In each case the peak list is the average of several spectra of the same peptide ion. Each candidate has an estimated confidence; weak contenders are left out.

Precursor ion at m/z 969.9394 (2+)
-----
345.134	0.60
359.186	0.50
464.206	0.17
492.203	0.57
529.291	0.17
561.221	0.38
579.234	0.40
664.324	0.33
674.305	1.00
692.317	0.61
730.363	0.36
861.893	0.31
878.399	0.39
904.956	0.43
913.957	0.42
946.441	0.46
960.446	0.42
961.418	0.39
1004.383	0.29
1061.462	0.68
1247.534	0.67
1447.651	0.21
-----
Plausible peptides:
1. TDQFSIWDSESNAVDPK (prob. 99%)
Intensity explained: 84%
Bond coverage: 10 of 16
Residues the ladder does not order: T1-D2, S9-E10, S11-N12, A13-V14, D15-K17
Marked peaks: 345.134 [b_3], 359.186 [y_3], 464.206 [a_4], 492.203 [b_4], 529.291 [y_5], 561.221 [b_5-H2O], 579.234 [b_5], 664.324 [a_6], 674.305 [b_6-H2O], 692.317 [b_6], 730.363 [y_7], 861.893 [y_15 2+], 878.399 [b_7], 946.441 [y_9], 961.418 [precursor-NH3 2+], 1061.462 [y_10], 1247.534 [y_11], 1447.651 [y_13]

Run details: The analysed material came from Zea mays. Spectra were acquired by CID fragmentation.